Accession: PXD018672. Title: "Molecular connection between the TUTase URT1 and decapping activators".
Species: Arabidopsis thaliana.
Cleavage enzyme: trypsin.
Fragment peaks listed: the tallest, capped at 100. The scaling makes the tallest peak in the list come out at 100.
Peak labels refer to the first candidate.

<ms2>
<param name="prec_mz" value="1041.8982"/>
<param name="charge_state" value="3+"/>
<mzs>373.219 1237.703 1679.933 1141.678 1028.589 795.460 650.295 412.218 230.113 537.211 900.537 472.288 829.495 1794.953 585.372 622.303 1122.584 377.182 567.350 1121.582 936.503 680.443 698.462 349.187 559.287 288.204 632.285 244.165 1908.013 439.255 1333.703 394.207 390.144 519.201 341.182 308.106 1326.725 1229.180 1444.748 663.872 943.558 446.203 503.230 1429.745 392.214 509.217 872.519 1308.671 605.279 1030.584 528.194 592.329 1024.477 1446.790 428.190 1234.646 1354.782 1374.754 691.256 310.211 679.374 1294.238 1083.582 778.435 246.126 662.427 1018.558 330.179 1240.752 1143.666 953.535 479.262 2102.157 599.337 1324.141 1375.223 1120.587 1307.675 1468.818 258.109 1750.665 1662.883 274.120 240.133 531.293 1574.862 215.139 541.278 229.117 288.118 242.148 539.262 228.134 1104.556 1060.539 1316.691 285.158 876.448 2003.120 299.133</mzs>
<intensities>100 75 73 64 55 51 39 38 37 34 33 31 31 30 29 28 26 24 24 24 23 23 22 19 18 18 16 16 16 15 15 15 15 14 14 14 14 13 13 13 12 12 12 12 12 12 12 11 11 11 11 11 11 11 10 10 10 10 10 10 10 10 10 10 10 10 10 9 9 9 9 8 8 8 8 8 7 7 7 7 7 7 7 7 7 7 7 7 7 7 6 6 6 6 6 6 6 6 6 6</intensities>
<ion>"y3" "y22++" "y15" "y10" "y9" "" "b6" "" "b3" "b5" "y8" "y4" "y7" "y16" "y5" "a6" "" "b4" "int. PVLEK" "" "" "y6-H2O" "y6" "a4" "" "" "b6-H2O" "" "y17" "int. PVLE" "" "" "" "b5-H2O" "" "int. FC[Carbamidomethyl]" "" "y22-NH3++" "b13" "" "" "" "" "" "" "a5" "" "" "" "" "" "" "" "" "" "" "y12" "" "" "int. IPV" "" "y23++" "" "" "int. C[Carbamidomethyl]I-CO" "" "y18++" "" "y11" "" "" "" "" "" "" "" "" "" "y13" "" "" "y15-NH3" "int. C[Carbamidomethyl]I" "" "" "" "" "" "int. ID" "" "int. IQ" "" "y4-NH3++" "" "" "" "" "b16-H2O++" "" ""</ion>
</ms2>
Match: TGAFC[Carbamidomethyl]IPVLEKIDPNNNVIQAMILVPTR - 0.99
Modifications: carbamidomethylation on C5
Chemical formula: C139H231N37O40S2
Precursor mass error: +3.4 ppm
Share of listed intensity explained: 58%
Backbone bonds with an ion: 19 of 27
Organism: Arabidopsis thaliana
Precursor neutral mass: 3122.673 Da